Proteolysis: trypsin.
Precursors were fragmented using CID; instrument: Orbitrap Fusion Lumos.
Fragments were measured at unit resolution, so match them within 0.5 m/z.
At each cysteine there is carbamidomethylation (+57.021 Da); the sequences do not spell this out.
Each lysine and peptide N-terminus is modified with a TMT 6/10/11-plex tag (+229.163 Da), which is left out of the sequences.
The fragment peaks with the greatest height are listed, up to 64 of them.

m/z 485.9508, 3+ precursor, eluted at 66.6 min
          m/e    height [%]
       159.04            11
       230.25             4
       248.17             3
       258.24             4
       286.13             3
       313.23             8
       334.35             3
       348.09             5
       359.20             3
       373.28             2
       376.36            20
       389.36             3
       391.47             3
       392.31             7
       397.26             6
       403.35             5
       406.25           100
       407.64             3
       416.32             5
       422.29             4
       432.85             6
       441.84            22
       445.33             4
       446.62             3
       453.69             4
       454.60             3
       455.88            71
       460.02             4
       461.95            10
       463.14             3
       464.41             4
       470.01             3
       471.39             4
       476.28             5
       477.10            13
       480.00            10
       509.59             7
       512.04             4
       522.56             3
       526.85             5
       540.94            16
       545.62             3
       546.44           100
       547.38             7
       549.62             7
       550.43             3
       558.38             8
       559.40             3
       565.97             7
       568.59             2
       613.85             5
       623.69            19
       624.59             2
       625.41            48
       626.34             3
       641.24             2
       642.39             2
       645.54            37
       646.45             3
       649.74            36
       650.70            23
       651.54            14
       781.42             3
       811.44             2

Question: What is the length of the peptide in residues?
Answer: 8 residues long.

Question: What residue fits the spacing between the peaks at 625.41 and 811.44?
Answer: With a residue mass of 186.08, tryptophan (W) matches the gap of 186.03.

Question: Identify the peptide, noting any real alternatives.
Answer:
1. EEHWVGLK [very strong, 98%]

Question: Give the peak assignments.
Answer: 376.36 y(1) +K, 546.44 y(3) +GL, 645.54 y(4) +V, 625.41 b(3) +EEH, 811.44 b(4) +W, 406.25 b(4)^2, 455.88 b(5)^2 +V, 540.94 b(7)^2 +GL, 480.00 precursor-H2O^3, 159.04 imm. W, 547.38 y(3)+i, 626.34 b(3)+i, 646.45 y(4)+i

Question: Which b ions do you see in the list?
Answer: b3, b4, b5 and b7.

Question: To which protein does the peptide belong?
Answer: Early activation antigen CD69 (CD69, Q07108), residues 139 to 146.

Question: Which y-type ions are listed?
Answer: y1, y3 and y4.